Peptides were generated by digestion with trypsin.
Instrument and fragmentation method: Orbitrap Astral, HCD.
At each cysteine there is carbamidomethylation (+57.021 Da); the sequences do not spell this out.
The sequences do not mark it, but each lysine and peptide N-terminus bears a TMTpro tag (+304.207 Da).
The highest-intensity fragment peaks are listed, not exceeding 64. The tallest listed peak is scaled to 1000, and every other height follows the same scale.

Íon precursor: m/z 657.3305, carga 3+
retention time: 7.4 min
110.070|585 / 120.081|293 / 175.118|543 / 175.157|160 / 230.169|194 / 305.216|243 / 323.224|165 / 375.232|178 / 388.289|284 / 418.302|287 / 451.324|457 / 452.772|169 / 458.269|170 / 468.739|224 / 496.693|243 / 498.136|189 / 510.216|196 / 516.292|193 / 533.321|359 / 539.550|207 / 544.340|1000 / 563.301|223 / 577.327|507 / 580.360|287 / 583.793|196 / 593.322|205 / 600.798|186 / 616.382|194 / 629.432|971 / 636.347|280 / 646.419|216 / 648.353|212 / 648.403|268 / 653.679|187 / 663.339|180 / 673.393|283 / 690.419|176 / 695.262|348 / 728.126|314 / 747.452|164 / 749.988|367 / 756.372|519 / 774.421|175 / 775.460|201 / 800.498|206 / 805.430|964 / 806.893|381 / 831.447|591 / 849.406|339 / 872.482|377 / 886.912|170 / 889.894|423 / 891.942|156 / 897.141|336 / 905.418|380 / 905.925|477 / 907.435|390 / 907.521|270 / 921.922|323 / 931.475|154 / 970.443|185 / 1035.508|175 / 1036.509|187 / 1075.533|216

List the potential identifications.
IDSANMNDDITTSLR 0.99

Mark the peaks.
| m/z | ion |
|---|---|
| 175.118 | y1 |
| 375.232 | y3 |
| 418.302 | b1 |
| 458.269 | y4-H2O |
| 533.321 | b2 |
| 577.327 | y5 |
| 690.419 | y6 |
| 805.430 | b5 |

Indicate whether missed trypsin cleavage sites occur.
None were missed.

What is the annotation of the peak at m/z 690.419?
m/z 690.419 represents y6, namely the last 6 residues (ITTSLR), charge 1+.

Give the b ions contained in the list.
b1, b2 and b5.

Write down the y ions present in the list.
y1, y3, y5 and y6.